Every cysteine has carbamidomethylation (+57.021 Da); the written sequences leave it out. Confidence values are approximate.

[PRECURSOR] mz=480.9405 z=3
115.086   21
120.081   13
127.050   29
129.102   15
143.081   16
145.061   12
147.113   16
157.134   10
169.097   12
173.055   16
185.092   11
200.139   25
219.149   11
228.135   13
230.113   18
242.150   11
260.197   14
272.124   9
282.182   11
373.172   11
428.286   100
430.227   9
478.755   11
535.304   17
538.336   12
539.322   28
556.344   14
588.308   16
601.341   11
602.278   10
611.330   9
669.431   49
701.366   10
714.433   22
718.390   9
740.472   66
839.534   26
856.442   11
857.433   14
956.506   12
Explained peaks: 129.102 (y1-H2O) | 145.061 (a2) | 147.113 (y1) | 169.097 (int. PA) | 173.055 (b2) | 200.139 (int. QV-CO) | 228.135 (int. QV) | 230.113 (int. TQ) | 242.150 (int. LQ) | 260.197 (y2) | 272.124 (b3) | 282.182 (int. PAL) | 373.172 (b4) | 428.286 (y4) | 430.227 (int. VTTQ) | 539.322 (y5-NH3) | 556.344 (y5) | 602.278 (b6) | 669.431 (y6) | 740.472 (y7) | 839.534 (y8)
Ranked matches:
- GDVTTQVALQPALK: confident
PTMs: none; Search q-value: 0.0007; Source protein: Superoxide dismutase [Mn], mitochondrial (Sod2, P07895); Residues: 76-89; Protein's organism: Rattus norvegicus; Observed mass: 1439.800 Da; Stretches of unproven order: G1-D2, T5-Q6, P11-A12

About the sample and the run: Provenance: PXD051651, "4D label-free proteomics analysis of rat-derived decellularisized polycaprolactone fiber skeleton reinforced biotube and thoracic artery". The sample analysed here came from Rattus norvegicus. Sample details: material: decellularized polycaprolactone fiber reinforced biotube. Protein digestion was performed with trypsin. How were the spectra acquired? On Orbitrap Fusion, using HCD.